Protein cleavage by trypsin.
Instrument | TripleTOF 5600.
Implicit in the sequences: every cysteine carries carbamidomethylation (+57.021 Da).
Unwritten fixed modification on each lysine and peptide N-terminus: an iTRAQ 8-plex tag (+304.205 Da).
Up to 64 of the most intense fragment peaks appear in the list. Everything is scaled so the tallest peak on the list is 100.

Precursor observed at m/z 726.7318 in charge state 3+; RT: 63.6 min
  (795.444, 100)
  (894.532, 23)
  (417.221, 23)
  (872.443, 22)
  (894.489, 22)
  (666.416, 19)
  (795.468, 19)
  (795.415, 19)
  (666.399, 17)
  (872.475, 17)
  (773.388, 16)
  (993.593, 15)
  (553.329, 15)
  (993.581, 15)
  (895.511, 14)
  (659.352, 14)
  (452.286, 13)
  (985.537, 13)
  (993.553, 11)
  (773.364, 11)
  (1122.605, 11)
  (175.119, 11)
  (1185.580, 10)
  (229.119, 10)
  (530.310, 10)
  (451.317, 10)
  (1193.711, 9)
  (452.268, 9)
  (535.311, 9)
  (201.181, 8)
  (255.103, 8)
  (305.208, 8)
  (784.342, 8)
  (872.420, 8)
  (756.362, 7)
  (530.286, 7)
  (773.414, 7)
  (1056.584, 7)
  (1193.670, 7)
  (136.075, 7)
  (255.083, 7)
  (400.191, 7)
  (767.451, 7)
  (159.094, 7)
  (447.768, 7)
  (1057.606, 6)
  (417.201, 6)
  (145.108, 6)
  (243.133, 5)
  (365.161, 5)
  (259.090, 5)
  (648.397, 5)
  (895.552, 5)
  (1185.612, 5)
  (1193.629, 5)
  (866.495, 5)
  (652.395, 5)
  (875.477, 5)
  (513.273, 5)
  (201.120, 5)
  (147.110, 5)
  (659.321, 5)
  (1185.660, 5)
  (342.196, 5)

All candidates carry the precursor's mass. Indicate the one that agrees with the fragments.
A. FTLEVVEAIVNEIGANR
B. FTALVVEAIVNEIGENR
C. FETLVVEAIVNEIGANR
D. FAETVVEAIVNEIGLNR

The peptide is FTLEVVEAIVNEIGANR (A). Number of matched b and y ions: 16 for A, 3 for B, 14 for C and 2 for D.

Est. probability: 99%
Fragment assignments: 795.444: b4, 894.532: b5, 417.221: y4, 872.443: y8, 666.416: b3, 773.388: y7, 993.593: b6, 553.329: b2, 659.352: y6, 452.286: b1, 985.537: y9, 175.119: y1, 229.119: int EV, 530.310: y5, 535.311: b2-18, 756.362: y7-17, 1056.584: y10, 1193.670: b8, 400.191: y4-17, 243.133: int LE, 648.397: b3-18, 1185.612: y11, 513.273: y5-17